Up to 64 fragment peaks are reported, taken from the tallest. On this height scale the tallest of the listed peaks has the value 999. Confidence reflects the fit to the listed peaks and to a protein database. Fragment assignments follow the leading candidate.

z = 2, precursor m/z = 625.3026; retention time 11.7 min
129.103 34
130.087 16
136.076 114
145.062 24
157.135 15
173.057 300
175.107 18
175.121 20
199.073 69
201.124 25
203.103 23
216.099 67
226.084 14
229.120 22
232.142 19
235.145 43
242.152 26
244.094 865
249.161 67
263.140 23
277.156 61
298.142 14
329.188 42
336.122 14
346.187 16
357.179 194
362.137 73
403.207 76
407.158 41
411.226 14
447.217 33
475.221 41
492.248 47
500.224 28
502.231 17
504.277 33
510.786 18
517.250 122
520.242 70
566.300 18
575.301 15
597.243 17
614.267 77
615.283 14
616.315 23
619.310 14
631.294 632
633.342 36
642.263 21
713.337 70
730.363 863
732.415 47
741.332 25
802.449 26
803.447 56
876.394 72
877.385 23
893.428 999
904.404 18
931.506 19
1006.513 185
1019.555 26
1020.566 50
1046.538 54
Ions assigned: [(175.121, "y1 +R"), (232.142, "y2 +G"), (346.187, "y3 +N"), (403.207, "y4 +G"), (517.250, "y5 +N"), (631.294, "y6 +N"), (730.363, "y7 +V"), (893.428, "y8 +Y"), (447.217, "y8^2"), (1006.513, "y9 +L"), (173.057, "b2 +DG"), (244.094, "b3 +A"), (357.179, "b4 +L"), (520.242, "b5 +Y"), (619.310, "b6 +V"), (500.224, "y5-NH3"), (614.267, "y6-NH3"), (713.337, "y7-NH3"), (876.394, "y8-NH3"), (226.084, "b3-H2O"), (502.231, "b5-H2O"), (145.062, "a2"), (216.099, "a3"), (492.248, "a5"), (235.145, "internal YV-CO"), (242.152, "internal GAL"), (249.161, "internal LY-CO"), (263.140, "internal YV"), (277.156, "internal LY"), (136.076, "imm(Y)")]
Candidates, best first: {"DGALYVNNGNGR": "99%"}
Elemental formula: C51H80N18O19 | Error: +4.7 ppm | Share of listed intensity explained: 84% | Cleavages seen: 10 of 11 | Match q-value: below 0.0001 | From protein: Bacterial extracellular solute-binding protein (DEACI_1310, A0A8S0XVX2) | Location: 215-226 | Residues whose order the peaks leave open: D1-G2

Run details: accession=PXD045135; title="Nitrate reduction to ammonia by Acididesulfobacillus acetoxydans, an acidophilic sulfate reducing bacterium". Organism(s): Acididesulfobacillus acetoxydans. Recorded for this sample: strain: DSM 29876; material: cells; medium: anoxic basal medium with glycerol and yeast extract; time: mid-exponential phase; treatment: nitrate as electron acceptor (20 mM nitrate). Digestion of the proteins employed trypsin. Mass spectrometer: Orbitrap Exploris 480. Fragmentation method: HCD.